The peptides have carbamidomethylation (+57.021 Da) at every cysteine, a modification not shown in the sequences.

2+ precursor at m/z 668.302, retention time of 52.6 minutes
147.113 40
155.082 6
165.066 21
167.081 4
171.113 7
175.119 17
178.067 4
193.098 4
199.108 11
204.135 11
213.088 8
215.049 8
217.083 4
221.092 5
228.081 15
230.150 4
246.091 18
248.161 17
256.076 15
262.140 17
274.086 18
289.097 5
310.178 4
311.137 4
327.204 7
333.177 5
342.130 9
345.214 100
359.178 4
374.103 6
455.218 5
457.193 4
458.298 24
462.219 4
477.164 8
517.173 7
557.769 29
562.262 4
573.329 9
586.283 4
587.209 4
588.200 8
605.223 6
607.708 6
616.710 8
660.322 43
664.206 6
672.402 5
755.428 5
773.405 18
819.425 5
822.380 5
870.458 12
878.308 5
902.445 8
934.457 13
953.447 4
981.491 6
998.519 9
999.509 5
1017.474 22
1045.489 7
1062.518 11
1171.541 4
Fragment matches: [(147.11, "y1 +K"), (248.16, "y2 +T"), (345.21, "y3 +P"), (458.30, "y4 +I"), (573.33, "y5 +D"), (672.40, "y6 +V"), (819.43, "y7 +M(+15.99)"), (934.46, "y8 +D"), (1062.52, "y9 +Q"), (274.09, "b2 +(+42.01)-AC"), (517.17, "b4 +QD"), (664.21, "b5 +M(+15.99)"), (878.31, "b7 +VD"), (230.15, "y2-18"), (327.20, "y3-18"), (755.43, "y7-64"), (870.46, "y8-64"), (998.52, "y9-64"), (1045.49, "y9-17"), (256.08, "b2-18"), (246.09, "a2"), (171.11, "internal PT-28"), (199.11, "internal PT"), (289.10, "internal CQ"), (477.16, "internal DM(+15.99)VD")]
Putative IDs: {"(+42.01)-ACQDM(+15.99)VDIPTK": "90%"}
Modified residues: acetylation on the N-terminus and oxidation on M5; Elemental formula: C54H90N14O21S2; Explained intensity: 51%; Bond coverage: 9 of 10; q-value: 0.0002; Protein: Transferrin (692564, O97158); Organism: Bombyx mori; Precursor neutral mass: 1334.589 Da

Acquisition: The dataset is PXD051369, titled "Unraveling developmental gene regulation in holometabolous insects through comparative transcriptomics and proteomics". The sample was taken from Bombyx mori. The sample: material: whole animal; time: pupa, day 3 post-pupation; stage: pupa. Peptides were generated by digestion with trypsin. Acquisition: HCD on Orbitrap Exploris 480.